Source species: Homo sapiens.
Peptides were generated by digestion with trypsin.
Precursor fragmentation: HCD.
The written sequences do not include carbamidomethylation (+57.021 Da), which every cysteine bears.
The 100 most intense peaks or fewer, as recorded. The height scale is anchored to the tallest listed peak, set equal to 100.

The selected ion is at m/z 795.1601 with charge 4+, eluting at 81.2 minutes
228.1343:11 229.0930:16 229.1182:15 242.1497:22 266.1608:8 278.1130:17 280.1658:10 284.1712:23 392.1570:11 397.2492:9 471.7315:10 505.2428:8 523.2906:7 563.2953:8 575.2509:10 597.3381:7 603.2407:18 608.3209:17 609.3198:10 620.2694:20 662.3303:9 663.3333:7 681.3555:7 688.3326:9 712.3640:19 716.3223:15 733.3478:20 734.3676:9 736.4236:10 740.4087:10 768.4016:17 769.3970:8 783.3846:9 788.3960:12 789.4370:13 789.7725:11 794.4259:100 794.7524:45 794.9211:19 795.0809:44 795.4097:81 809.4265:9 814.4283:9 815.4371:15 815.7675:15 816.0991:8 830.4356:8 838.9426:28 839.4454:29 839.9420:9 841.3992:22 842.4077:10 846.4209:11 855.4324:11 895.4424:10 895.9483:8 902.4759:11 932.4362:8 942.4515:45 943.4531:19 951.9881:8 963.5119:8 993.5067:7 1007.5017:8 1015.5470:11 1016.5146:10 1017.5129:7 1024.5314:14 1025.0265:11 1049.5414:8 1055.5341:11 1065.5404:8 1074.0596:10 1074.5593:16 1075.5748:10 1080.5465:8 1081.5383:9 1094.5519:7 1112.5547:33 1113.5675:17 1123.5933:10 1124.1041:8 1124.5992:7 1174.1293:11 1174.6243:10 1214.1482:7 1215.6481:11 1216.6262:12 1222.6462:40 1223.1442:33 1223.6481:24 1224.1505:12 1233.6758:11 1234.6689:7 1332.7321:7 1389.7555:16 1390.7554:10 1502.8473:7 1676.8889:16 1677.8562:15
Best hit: LDYNNIPTVVFSHPPIGTVGLTEDEAIHK as its M+1 isotope
Confidence: 0.90
Molecular formula: C144H222N36O45
Intensity explained: 50%
Bonds covered: 16 of 28
Protein: Glutathione reductase, mitochondrial (GSR, P00390)
Protein positions: 406-434
What each peak is: 284.1712 [y2], 397.2492 [y3], 597.3381 [y5], 712.3640 [y6], 841.3992 [y7], 942.4515 [y8], 471.7315 [y8^2+], 1055.5341 [y9], 1112.5547 [y10], 1676.8889 [y16], 838.9426 [y16^2+], 1024.5314 [y19^2+], 1074.0596 [y20^2+], 1123.5933 [y21^2+], 1174.1293 [y22^2+], 1222.6462 [y23^2+], 815.4371 [y23^3+], 229.1182 [b2], 620.2694 [b5], 733.3478 [b6], 266.1608 [y2-H2O], 1094.5519 [y10-H2O], 830.4356 [y16-NH3^2+], 1065.5404 [y20-NH3^2+], 1214.1482 [y23-NH3^2+], 603.2407 [b5-NH3], 716.3223 [b6-NH3], 1677.8562 [b15-NH3], 228.1343 [int. NI], 229.0930 [int. NN], 278.1130 [int. YN], 392.1570 [int. YNN], 505.2428 [int. YNNI], 815.7675 [y23^3+ isotope], 816.0991 [y23^3+ 2nd isotope], 839.4454 [y16^2+ isotope], 839.9420 [y16^2+ 2nd isotope], 842.4077 [y7 isotope], 943.4531 [y8 isotope], 1025.0265 [y19^2+ isotope], 1074.5593 [y20^2+ isotope], 1113.5675 [y10 isotope], 1124.1041 [y21^2+ isotope], 1124.5992 [y21^2+ 2nd isotope], 1174.6243 [y22^2+ isotope], 1223.1442 [y23^2+ isotope], 1223.6481 [y23^2+ 2nd isotope], 1224.1505 [y23^2+ 3rd isotope]